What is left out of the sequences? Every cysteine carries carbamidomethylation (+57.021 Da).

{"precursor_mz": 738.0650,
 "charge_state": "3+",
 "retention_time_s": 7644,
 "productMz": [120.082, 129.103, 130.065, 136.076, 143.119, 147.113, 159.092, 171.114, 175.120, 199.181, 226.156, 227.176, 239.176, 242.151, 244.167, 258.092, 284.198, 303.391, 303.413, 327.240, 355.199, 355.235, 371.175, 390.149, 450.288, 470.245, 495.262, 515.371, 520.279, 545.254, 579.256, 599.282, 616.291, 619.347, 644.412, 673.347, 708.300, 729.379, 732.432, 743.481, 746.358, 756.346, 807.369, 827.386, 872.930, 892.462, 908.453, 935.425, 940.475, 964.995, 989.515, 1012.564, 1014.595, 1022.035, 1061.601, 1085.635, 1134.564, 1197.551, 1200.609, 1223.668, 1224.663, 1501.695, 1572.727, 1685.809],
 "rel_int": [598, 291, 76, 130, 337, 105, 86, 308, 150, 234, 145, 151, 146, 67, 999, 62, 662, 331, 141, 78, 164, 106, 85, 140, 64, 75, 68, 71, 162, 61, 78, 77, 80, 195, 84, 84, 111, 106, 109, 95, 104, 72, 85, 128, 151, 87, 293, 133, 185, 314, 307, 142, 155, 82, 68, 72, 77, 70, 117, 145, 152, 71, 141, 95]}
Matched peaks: y2 (244.167) | b3 (284.198) | imm(F) (120.082) | a2 (143.119) | y16 2+ (964.995) | b2 (171.114) | y8 (989.515) | y15 2+ (908.453) | y1-H2O (129.103) | internal LI-CO (199.181) | y5 (619.347) | y3-H2O (355.199) | y4 (520.279) | b11 isotope (1224.663) | y14 2+ (872.930) | internal LI (227.176) | y2-H2O (226.156) | b11 (1223.668) | b9 (1012.564) | y10 (1200.609) | y6 (732.432) | y1 (147.113) | internal PCIVFE (746.358) | y7 (892.462) | internal PCI (371.175) | internal PCIV (470.245) | y8 2+ (495.262) | internal PC (258.092) | internal CIRD (545.254)
First choice: GLILACIRDPNPCIVFEPK, 99%
Modified residues: only the fixed ones | Molecular formula: C99H162N26O27S2 | Monoisotopic mass: 2211.1544 Da | Precursor mass error: +8.5 ppm | Bond coverage: 12 of 18 | Residues the ladder does not order: G1-L2, C6-D9, P10-N11, F16-E17

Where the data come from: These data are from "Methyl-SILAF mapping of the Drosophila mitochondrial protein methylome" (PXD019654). Sample from Drosophila melanogaster. Enzyme: trypsin. Precursors were fragmented using HCD.